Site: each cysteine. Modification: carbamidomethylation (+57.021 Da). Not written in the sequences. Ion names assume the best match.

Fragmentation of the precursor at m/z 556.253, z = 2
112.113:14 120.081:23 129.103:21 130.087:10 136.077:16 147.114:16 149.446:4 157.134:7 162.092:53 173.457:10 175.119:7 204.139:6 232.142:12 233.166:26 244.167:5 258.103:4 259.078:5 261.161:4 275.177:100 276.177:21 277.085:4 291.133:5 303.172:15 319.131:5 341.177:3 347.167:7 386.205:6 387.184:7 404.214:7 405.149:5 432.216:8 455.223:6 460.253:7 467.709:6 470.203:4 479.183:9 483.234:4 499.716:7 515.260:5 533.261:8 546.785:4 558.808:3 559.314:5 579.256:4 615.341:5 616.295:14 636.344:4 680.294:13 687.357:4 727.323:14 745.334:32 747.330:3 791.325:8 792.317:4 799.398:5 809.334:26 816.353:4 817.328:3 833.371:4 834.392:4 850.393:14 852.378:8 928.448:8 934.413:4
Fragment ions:
147.114 → y1 +K
404.214 → y3 +QE
533.261 → y4 +E
680.294 → y5 +M[+15.9949]
809.334 → y6 +E
303.172 → b2 +[+26.0157]-LY
432.216 → b3 +E
579.256 → b4 +M[+15.9949]
129.103 → y1-H2O
130.087 → y1-NH3
386.205 → y3-H2O
387.184 → y3-NH3
616.295 → y5-CH4SO
791.325 → y6-H2O
792.317 → y6-NH3
112.113 → a1
275.177 → a2
405.149 → int. M[+15.9949]EQ
136.077 → imm Y
Peptide: [+26.0157]-LYEM[+15.9949]EQEK
How sure: 75%
Not ruled out: none of these [25%]

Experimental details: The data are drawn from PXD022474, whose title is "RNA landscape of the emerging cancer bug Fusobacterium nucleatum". The sample was prepared from Fusobacterium nucleatum subsp. nucleatum ATCC 23726. Experimental condition: strain: ATCC 23726. Peptides were produced with trypsin as the protease. Data were collected with HCD fragmentation on Orbitrap Fusion.